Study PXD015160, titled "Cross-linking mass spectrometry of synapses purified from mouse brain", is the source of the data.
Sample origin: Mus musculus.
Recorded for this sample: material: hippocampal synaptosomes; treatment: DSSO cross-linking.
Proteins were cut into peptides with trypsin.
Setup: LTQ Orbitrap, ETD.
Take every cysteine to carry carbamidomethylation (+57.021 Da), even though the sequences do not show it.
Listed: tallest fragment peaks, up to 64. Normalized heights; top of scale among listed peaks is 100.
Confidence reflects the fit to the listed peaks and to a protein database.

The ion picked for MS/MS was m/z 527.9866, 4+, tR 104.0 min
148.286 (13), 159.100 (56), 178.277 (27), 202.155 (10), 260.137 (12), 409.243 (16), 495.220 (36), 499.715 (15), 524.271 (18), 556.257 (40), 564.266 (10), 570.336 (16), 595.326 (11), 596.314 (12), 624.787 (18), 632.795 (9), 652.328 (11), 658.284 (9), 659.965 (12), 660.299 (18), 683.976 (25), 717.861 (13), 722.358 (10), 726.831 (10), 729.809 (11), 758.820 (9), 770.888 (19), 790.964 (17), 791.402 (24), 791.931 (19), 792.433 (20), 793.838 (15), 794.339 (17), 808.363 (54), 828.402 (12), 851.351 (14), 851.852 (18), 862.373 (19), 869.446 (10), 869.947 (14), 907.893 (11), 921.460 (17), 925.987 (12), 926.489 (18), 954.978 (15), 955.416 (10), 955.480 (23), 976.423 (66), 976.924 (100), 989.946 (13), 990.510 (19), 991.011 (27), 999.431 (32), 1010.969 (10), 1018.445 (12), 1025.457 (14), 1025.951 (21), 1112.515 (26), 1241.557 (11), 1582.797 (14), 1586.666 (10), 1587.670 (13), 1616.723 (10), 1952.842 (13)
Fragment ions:
- 159.100: z1
- 409.243: z3
- 495.220: c4
- 499.715: z9++
- 524.271: z4
- 556.257: z10++
- 596.314: z5+H
- 624.787: z11++
- 652.328: z6
- 658.284: c5
- 659.965: z17+++
- 660.299: z17+++ isotope
- 726.831: z13++
- 729.809: c12++
- 793.838: c14++
- 794.339: c14++ isotope
- 808.363: z14++
- 851.351: c15++
- 851.852: c15++ isotope
- 862.373: c7
- 907.893: c16++
- 976.423: c17++
- 976.924: c17++ isotope
- 999.431: c8
- 1112.515: c9
- 1241.557: c10
- 1586.666: c14
- 1587.670: c14 isotope
- 1616.723: z14+H
Candidate: DFTNYFGHLEGCGADLHR
Certainty: 99%
Alternatives: nothing close
PTMs: only the fixed ones | Molecular formula: C92H129N27O29S | Precursor error: +0.1 ppm | Explained intensity: 57% | Bond coverage: 12 of 17 | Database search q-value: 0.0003 | Species: Mus musculus | Residues the ladder does not order: F2-N4, F6-G7, G11-C12, G13-A14